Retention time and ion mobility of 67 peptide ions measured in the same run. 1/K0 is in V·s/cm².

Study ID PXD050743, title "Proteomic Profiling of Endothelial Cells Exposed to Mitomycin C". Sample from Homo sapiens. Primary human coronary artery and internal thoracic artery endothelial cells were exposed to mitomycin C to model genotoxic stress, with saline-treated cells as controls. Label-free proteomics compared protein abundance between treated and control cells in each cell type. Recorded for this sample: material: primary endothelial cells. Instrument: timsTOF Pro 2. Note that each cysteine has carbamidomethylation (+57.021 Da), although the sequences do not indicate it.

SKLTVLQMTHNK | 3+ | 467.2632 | 14.5 min | 0.803
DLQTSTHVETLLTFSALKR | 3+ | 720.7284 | 46.7 min | 0.995
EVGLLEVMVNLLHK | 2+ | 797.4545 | 62.8 min | 1.109
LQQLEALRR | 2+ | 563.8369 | 15.4 min | 0.917
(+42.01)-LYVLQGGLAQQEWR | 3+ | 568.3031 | 42.2 min | 0.884
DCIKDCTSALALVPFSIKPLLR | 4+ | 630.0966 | 59.1 min | 0.949
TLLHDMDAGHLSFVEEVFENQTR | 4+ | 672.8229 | 54.3 min | 0.964
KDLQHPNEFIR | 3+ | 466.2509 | 13.3 min | 0.848
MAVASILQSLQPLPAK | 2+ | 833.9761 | 57.9 min | 1.096
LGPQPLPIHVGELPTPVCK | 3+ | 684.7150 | 46.8 min | 0.870
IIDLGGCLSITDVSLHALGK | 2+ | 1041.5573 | 55.6 min | 1.334
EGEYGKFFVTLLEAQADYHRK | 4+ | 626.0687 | 51.0 min | 0.867
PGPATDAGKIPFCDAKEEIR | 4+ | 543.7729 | 24.6 min | 0.884
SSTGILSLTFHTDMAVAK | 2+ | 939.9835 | 46.7 min | 1.203
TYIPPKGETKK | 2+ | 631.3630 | 6.5 min | 0.956
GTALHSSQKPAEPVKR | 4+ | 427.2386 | 6.6 min | 0.780
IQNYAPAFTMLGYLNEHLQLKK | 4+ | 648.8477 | 58.5 min | 0.900
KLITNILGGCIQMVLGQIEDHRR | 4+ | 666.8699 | 59.5 min | 0.910
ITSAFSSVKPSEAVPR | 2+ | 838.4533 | 23.5 min | 1.119
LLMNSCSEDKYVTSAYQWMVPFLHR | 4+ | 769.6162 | 58.6 min | 0.988
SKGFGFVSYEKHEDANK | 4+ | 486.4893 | 13.6 min | 0.814
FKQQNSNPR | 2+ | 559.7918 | 5.3 min | 0.873
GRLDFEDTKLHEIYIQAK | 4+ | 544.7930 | 31.0 min | 0.892
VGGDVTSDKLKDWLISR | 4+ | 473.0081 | 37.1 min | 0.784
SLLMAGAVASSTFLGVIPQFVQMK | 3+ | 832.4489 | 63.8 min | 1.104
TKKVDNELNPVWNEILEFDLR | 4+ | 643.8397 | 58.5 min | 0.897
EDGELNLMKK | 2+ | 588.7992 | 15.5 min | 0.926
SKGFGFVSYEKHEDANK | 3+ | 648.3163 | 13.6 min | 0.877
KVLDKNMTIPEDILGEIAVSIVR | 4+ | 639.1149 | 61.9 min | 0.919
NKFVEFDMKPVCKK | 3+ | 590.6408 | 19.0 min | 0.832
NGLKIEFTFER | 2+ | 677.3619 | 38.4 min | 0.979
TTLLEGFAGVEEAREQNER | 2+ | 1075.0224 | 37.4 min | 1.303
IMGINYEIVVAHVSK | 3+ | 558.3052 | 44.6 min | 0.870
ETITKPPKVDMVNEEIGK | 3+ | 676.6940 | 23.7 min | 0.931
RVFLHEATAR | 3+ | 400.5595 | 3.1 min | 0.744
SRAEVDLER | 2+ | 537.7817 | 9.4 min | 0.877
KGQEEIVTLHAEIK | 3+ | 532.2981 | 19.8 min | 0.835
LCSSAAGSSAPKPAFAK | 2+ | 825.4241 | 13.5 min | 1.166
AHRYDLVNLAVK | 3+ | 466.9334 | 22.8 min | 0.782
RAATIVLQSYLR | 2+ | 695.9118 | 31.8 min | 1.029
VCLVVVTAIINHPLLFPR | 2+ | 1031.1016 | 61.6 min | 1.330
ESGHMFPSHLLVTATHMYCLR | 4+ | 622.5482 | 43.6 min | 0.937
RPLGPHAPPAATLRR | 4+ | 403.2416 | 10.5 min | 0.767
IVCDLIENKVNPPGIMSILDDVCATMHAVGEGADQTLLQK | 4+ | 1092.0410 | 63.6 min | 1.263
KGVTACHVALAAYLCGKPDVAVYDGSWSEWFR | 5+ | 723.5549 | 54.8 min | 1.031
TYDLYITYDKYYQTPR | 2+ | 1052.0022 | 36.0 min | 1.258
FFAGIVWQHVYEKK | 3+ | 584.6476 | 39.0 min | 0.867
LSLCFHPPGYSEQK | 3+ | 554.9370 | 32.2 min | 0.773
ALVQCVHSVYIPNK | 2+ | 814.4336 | 25.1 min | 1.102
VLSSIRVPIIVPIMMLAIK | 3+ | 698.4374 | 63.7 min | 1.015
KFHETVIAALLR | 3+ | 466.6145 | 34.2 min | 0.774
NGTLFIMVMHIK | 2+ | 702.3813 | 51.2 min | 1.025
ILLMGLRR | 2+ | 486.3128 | 26.7 min | 0.861
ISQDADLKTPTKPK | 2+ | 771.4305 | 9.5 min | 1.078
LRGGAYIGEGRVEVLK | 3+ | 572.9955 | 21.7 min | 0.909
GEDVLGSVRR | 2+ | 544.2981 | 10.7 min | 0.876
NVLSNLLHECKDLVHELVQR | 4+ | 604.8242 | 56.2 min | 0.840
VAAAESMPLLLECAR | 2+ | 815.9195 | 45.9 min | 1.067
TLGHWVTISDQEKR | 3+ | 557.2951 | 19.9 min | 0.857
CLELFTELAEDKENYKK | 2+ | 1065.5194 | 38.9 min | 1.242
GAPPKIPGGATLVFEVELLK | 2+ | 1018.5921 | 57.1 min | 1.233
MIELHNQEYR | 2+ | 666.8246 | 14.1 min | 0.988
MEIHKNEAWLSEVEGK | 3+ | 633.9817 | 25.7 min | 0.861
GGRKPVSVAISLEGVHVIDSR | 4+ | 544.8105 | 32.4 min | 0.897
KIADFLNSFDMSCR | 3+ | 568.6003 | 46.8 min | 0.823
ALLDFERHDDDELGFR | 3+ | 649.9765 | 39.2 min | 0.889
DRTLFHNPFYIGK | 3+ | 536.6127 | 37.6 min | 0.792